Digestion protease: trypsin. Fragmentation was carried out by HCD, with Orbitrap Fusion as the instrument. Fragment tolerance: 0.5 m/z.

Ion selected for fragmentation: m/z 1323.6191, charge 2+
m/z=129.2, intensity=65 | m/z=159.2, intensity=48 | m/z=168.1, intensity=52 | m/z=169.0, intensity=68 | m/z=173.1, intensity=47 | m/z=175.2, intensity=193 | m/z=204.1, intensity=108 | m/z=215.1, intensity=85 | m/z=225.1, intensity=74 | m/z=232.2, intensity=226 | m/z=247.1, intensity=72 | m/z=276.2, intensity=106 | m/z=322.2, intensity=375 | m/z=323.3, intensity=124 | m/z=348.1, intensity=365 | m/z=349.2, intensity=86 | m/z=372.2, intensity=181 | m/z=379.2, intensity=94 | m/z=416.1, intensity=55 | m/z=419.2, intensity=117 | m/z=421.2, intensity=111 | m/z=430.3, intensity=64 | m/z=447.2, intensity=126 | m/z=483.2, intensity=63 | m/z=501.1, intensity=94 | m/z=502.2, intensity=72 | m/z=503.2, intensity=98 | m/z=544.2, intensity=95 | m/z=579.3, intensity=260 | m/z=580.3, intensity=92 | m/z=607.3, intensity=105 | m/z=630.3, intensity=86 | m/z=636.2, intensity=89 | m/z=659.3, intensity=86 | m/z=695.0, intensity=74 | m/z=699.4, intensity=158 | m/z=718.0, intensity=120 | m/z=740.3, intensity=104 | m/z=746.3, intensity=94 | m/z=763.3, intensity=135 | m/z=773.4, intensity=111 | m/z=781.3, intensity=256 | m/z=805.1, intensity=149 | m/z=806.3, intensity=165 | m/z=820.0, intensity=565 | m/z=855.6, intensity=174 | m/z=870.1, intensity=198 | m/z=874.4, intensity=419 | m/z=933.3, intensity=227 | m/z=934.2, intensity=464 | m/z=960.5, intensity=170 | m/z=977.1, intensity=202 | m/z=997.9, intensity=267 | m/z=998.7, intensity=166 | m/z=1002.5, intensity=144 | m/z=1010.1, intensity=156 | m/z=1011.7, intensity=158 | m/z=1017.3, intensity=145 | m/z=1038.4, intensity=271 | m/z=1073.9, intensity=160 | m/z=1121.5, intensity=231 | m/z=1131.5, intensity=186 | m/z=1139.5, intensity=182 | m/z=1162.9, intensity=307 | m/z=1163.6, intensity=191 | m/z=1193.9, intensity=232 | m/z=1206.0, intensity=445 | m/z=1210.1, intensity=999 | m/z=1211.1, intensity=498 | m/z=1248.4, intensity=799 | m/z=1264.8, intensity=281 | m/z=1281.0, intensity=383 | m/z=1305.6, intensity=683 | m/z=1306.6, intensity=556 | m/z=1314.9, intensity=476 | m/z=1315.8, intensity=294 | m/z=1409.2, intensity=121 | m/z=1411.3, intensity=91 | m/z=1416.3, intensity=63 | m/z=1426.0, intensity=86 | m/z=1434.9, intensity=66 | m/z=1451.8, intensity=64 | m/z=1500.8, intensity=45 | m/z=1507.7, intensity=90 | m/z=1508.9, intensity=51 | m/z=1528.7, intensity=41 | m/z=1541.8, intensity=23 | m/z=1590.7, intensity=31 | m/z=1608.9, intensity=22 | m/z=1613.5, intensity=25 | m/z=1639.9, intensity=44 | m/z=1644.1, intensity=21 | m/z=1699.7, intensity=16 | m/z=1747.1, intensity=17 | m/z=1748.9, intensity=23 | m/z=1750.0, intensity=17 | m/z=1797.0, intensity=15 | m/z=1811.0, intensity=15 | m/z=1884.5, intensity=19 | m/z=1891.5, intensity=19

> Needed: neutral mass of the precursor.
Computed: 2645.224 Da. Method: (m/z − 1.00728) × 2.

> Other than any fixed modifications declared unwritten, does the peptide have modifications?
Yes, this peptide carries trioxidation on C5.

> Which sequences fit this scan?
* SHFEC[Trioxidation]EKETPQSLAFTRGEVFR, probability 90%

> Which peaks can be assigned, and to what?
175.2: y1, 225.1: b2, 322.2: y2, 372.2: b3, 421.2: y3, 483.2: b4-18, 501.1: b4, 607.3: y5, 746.3: y6-17, 763.3: y6, 781.3: b6, 805.1: y14(2+), 1011.7: y8, 1038.4: b8, 1073.9: y18(2+), 1121.5: b9-18, 1139.5: b9, 1162.9: b20(2+), 1314.9: precursor-18(2+), 1507.7: y13, 1590.7: y14-18, 1608.9: y14

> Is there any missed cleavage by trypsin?
2, located after K7 and R17.

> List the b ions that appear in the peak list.
b2, b3, b4, b6, b8, b9 and b20.